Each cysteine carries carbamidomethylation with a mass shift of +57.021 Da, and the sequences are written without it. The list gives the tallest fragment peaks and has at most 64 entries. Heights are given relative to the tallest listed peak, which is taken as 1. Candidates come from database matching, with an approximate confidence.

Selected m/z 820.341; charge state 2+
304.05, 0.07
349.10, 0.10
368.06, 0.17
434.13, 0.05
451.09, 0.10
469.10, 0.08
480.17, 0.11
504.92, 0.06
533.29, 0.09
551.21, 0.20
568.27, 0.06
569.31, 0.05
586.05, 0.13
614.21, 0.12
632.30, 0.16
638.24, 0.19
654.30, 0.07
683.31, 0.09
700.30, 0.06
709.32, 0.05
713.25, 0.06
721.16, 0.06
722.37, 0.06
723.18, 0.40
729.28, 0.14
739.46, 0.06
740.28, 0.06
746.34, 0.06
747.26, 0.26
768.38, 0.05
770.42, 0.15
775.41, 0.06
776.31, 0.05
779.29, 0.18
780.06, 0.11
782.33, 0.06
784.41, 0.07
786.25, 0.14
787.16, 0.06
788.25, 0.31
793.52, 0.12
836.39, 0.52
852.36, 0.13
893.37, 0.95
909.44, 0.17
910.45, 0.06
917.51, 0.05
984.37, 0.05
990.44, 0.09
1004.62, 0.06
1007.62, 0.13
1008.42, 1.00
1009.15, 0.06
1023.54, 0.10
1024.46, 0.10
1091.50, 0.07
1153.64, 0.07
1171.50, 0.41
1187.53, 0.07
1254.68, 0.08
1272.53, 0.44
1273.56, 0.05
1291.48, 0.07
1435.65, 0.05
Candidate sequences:
* M[Oxidation]GYTYN[Deamidated]GPTSAMSSR	99%
Monoisotopic mass: 1638.6654 Da | Explained intensity: 61% | From protein: Claudin-10 (Cldn10, Q9Z0S6) | Taxon: Mus musculus | Measured neutral mass: 1638.667 Da | Order not fixed by the main ion series: M1-G2, S13-R15
Annotated peaks:
- 1008.42: y10+
- 893.37: y9+
- 836.39: y8+
- 1272.53: y12+
- 1171.50: y11+
- 747.26: b6+
- 551.21: y5+
- 638.24: y6+
- 368.06: b3+
- 632.30: b5+
- 729.28: b6-H2O+
- 786.25: b7-H2O+
- 614.21: b5-H2O+
- 480.17: y4+
- 349.10: y3+
- 451.09: b4-H2O+
- 533.29: y5-H2O+
- 990.44: y10-H2O+
- 469.10: b4+
- 1291.48: b12+
- 504.92: y10++
- 722.37: y7-NH3+
- 739.46: y7+
- 709.32: y13-H2O++
- 984.37: b9-H2O+
- 1435.65: y13+

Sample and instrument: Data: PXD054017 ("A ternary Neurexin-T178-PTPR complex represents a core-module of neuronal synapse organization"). Species listed for the study: Mus musculus and Rattus norvegicus. The sample: material: brain membrane fraction; treatment: affinity purification with anti-NRX1-3; method: Orbitrap Elite, CID top10. Digestion enzyme: trypsin. Fragmentation was carried out by CID. Fragment tolerance: 0.5 m/z.